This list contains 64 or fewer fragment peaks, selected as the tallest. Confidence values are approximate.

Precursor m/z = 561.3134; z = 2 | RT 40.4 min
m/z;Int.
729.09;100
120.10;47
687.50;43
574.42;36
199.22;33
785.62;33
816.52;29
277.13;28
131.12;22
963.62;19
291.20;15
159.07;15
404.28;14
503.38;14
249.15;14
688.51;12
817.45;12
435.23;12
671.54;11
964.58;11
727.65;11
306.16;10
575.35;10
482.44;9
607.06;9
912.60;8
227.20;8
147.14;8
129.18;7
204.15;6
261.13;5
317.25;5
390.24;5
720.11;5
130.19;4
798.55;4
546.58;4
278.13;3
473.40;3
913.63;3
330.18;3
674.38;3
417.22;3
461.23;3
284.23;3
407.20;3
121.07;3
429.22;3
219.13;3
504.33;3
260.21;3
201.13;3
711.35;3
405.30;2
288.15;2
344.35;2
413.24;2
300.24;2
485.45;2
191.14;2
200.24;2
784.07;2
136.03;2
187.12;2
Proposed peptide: SAFEIAVLSGK, probability 0.99
PTMs: none
Formula: C51H84N12O16
Calculated monoisotopic mass: 1120.6128 Da
Error: -0.5 ppm
Matched intensity: 53%
Bond coverage: 9 of 10
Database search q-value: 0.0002
From protein: Kelch repeat protein (Ccel_0108, B8I4E2)
Position in protein: 231-241
Protein's organism: Ruminiclostridium cellulolyticum
Precursor neutral mass: 1120.612 Da
Order not shown by the fragments: S1-A2
Explained peaks: Imm-F at 120.10 | y1-H2O at 129.18 | a2 at 131.12 | y1 at 147.14 | b2 at 159.07 | y2-NH3 at 187.12 | y2 at 204.15 | b3-H2O at 288.15 | y3 at 291.20 | b3 at 306.16 | y7²⁺ at 344.35 | y4 at 404.28 | y4 iso1 at 405.30 | a4 at 407.20 | b4-H2O at 417.22 | b4 at 435.23 | y9²⁺ at 482.44 | y5 at 503.38 | y5 iso1 at 504.33 | y6 at 574.42 | y6 iso1 at 575.35 | y7 at 687.50 | y7 iso1 at 688.51 | y8-H2O at 798.55 | y8 at 816.52 | y8 iso1 at 817.45 | y9 at 963.62 | y9 iso1 at 964.58

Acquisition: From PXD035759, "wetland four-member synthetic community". Cell pellets lysed in SDS/DTT buffer at 60 °C, TCA/acetone precipitation, filter-aided sample preparation with Trypsin/LysC digestion; 2D-LC-MS/MS, label-free, on an Orbitrap instrument. Conditions of this sample: organism: Ruminiclostridium cellulolyticum + Desulfovibrio vulgaris + Methanospirillum hungatei + Methanosaeta concilii; strain: H10 + Hildenborough + JF-1 + GP6; material: cells (quad-culture cell pellet); medium: modified VM medium with 10 g/L cellulose. Protease: trypsin. Instrument: LTQ Orbitrap Elite (fragmentation by HCD). Fragment masses are of low resolution, good to about 0.5 m/z.